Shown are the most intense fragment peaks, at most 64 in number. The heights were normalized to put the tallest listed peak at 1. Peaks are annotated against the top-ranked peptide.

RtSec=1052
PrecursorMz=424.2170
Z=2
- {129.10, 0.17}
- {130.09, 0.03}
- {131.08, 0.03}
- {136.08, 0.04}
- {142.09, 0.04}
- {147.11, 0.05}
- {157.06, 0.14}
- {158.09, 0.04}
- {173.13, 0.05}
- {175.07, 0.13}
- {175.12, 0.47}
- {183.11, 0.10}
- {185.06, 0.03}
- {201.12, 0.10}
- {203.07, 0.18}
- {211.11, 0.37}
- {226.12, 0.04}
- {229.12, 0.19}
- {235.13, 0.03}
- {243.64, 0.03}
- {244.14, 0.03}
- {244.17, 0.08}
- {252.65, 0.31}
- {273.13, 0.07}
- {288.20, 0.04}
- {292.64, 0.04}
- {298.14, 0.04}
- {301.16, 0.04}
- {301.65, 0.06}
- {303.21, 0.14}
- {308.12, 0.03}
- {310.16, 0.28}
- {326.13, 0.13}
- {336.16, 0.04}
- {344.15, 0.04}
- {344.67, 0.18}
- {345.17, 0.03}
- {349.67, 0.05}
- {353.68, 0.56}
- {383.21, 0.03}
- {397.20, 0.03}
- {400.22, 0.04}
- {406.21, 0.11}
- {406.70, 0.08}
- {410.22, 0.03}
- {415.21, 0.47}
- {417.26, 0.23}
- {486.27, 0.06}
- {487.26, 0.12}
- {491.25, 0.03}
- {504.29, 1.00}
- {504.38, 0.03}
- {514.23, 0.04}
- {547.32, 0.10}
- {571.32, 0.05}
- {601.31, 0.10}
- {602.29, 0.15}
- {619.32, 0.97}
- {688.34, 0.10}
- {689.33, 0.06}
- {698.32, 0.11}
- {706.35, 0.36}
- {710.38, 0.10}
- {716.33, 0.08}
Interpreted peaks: y(1) 175.12, y(2) 303.21, y(3) 417.26, y(4) 504.29, y(4)++ 252.65, y(5) 619.32, y(5)++ 310.16, y(6) 706.35, y(6)++ 353.68, b(1) 142.09, b(2) 229.12, b(3) 344.15, y(1)-NH3 158.09, y(4)-H2O 486.27, y(4)-NH3 487.26, y(4)-H2O++ 243.64, y(4)-NH3++ 244.14, y(5)-H2O 601.31, y(5)-NH3 602.29, y(5)-H2O++ 301.16, y(5)-NH3++ 301.65, y(6)-H2O 688.34, y(6)-H2O++ 344.67, b(2)-H2O 211.11, b(3)-H2O 326.13, a(2) 201.12, precursor-H2O++ 415.21, int SD-CO 175.07, int SD-H2O 185.06, int SD 203.07
Ranked matches: {"(fo)-LSDSNKR": "highly likely"}
PTMs: formylation on the N-terminus
Chemical formula: C33H58N12O14
Precursor error: -0.1 ppm
Intensity explained: 77%
Bond coverage: 6 of 6
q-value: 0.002
Protein match: ATP synthase CF0 subunit B (atpF, A0A6B7IIW8)
Measured neutral mass: 846.419 Da

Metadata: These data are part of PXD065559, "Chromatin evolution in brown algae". The sample: organism: Undaria pinnatifida; medium: Provasoli enriched seawater; extract: acid-extracted histones, in-gel trypsin digest; method: Orbitrap Astral, data-dependent acquisition. Protein cleavage by trypsin. The method of fragmentation was HCD.